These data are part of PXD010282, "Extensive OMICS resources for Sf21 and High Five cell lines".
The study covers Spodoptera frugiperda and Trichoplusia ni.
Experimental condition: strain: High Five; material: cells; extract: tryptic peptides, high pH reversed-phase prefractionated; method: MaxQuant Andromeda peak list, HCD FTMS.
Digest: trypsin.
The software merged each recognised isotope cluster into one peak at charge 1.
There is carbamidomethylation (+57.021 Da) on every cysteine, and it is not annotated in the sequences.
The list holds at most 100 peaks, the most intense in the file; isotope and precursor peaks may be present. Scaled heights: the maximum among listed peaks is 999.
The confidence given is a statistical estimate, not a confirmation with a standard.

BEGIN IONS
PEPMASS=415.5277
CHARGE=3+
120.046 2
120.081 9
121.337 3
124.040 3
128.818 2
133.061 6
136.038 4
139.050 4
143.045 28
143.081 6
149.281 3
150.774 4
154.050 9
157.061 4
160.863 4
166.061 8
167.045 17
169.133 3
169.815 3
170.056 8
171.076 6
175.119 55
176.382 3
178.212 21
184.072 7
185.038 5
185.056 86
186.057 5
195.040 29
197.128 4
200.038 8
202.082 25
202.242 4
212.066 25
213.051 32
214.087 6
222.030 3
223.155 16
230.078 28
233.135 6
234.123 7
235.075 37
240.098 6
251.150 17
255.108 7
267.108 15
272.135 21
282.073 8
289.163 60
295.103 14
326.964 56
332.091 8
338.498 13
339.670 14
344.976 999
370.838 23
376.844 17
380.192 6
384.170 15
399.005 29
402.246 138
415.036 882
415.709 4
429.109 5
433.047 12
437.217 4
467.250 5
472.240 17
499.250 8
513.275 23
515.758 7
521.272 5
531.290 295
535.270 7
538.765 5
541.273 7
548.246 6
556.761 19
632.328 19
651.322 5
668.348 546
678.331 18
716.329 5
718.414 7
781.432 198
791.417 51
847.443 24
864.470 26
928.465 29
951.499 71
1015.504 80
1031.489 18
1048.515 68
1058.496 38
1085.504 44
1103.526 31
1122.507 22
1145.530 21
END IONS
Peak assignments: 175.119 = y1 +R, 289.163 = y2 +N, 402.246 = y3 +L, 531.290 = y4 +E, 668.348 = y5 +H, 781.432 = y6 +I, 928.465 = y7 +M(ox), 1015.504 = y8 +S, 230.078 = b2 +DN, 272.135 = y2-17, 513.275 = y4-18, 651.322 = y5-17, 864.470 = y7-64, 951.499 = y8-64, 499.250 = y8-18^2, 556.761 = y9-17^2, 212.066 = b2-18, 213.051 = b2-17, 202.082 = a2, 223.155 = IH-28 internal, 235.075 = SM(ox) internal, 251.150 = IH internal, 267.108 = HE internal, 380.192 = IHE internal
Call: DNSM(ox)IHELNR
ID confidence: 0.99
Intensity explained: 38%
Bond coverage: 8 of 9
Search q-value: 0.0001
Neutral mass: 1243.561 Da